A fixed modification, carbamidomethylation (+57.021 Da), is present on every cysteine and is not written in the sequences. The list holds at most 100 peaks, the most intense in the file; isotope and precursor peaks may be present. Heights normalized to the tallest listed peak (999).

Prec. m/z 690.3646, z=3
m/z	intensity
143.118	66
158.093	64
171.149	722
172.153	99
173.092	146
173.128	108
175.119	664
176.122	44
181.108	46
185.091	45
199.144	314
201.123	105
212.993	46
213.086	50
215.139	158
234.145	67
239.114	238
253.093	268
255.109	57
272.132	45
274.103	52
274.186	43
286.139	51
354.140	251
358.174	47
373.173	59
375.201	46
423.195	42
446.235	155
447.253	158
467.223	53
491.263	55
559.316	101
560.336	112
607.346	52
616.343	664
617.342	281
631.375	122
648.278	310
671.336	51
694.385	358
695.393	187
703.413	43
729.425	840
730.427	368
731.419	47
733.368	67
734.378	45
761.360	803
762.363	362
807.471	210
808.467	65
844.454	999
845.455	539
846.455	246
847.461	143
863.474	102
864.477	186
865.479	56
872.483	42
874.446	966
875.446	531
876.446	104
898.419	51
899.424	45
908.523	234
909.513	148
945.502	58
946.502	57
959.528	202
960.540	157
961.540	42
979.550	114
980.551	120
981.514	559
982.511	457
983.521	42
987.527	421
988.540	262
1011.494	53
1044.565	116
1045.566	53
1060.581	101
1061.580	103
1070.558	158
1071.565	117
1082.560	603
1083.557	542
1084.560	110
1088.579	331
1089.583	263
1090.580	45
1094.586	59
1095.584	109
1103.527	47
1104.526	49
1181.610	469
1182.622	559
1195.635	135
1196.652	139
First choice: DRGTSMLLITHDLGLAAER [confident]
Modified residues: none
Molecular formula: C87H149N27O29S
Calculated mass: 2068.0735 Da
Share of listed intensity explained: 66%
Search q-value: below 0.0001
Order not fixed by the main ion series: D1-R2, G3-M6, A17-E18
Peak annotations:
- 175.119: y1
- 375.201: y3
- 446.235: y4
- 559.316: y5
- 616.343: y6
- 729.425: y7
- 844.454: y8
- 981.514: y9
- 491.263: y9^2+
- 1082.560: y10
- 1195.635: y11
- 272.132: b2
- 648.278: b6
- 761.360: b7
- 874.446: b8
- 987.527: b9
- 1088.579: b10
- 158.093: y1-NH3
- 358.174: y3-NH3
- 255.109: b2-NH3
- 1070.558: b10-H2O
- 733.368: a7
- 846.455: a8
- 1060.581: a10
- 215.139: int. IT
- 239.114: int. TH
- 253.093: int. HD
- 286.139: int. DLG
- 354.140: int. THD
- 467.223: int. ITHD
- 176.122: y1 13C
- 617.342: y6 13C
- 730.427: y7 13C
- 734.378: a7 13C
- 762.363: b7 13C
- 845.455: y8 13C
- 847.461: a8 13C
- 875.446: b8 13C
- 876.446: b8 13C2
- 982.511: y9 13C
- 983.521: y9 13C2
- 1061.580: a10 13C
- 1071.565: b10-H2O 13C
- 1083.557: y10 13C
- 1084.560: y10 13C2
- 1089.583: b10 13C
- 1090.580: b10 13C2
Probably co-isolated: VVSDATLSAFTLR (2+), giving b2 199.144, y6 694.385, y7 807.471, y8 908.523, y10 1094.586, y11 1181.610

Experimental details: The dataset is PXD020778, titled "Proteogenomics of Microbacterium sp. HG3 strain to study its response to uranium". The sample was obtained from Microbacterium sp. Digestion protease: trypsin. For these measurements the instrument was Q Exactive HF.